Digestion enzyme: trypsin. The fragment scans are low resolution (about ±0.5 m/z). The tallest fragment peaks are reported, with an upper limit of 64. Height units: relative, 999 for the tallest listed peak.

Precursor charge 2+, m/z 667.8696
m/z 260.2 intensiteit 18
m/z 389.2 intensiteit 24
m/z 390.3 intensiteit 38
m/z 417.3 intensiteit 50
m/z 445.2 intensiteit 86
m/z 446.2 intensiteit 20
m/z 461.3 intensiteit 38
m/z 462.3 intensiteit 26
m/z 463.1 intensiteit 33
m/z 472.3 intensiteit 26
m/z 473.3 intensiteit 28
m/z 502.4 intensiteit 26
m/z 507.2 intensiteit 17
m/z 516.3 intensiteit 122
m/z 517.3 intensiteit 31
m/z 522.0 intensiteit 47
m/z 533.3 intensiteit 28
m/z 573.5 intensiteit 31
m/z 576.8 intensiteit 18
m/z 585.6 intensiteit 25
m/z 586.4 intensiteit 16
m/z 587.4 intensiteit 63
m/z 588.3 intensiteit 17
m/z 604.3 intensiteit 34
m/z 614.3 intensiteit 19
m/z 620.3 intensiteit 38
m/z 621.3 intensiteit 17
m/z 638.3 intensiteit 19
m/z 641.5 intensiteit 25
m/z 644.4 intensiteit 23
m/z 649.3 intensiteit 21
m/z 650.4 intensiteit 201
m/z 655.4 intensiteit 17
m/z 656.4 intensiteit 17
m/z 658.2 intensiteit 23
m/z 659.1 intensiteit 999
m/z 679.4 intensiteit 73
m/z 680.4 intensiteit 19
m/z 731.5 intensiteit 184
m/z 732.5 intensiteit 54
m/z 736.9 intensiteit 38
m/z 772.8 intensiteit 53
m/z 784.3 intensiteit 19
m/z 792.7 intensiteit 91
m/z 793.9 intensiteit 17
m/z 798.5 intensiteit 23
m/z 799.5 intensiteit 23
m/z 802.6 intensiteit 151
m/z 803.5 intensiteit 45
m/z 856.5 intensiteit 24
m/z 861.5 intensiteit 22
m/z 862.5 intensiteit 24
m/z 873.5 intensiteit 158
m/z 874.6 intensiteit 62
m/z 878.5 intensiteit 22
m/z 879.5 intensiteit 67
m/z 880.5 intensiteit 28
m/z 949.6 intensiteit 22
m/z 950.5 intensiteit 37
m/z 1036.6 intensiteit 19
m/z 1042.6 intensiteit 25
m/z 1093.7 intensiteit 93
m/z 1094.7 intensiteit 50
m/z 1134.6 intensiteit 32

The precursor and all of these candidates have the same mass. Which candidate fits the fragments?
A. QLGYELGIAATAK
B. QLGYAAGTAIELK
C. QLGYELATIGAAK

B, sequence QLGYAAGTAIELK.

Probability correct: 0.99
Labelled peaks: {"659.1": "precursor-H2O^2", "731.5": "y7", "873.5": "y9", "802.6": "y8", "516.3": "b5-NH3", "1093.7": "y11", "445.2": "b4-NH3", "587.4": "b6-NH3", "874.6": "y9 M+1", "732.5": "y7 M+1", "1094.7": "y11 M+1", "803.5": "y8 M+1", "604.3": "b6", "573.5": "y5", "517.3": "b5-NH3 M+1", "533.3": "b5", "502.4": "y4", "856.5": "y9-NH3", "389.2": "y3", "644.4": "b7-NH3", "446.2": "b4-NH3 M+1", "260.2": "y2", "588.3": "b6-NH3 M+1"}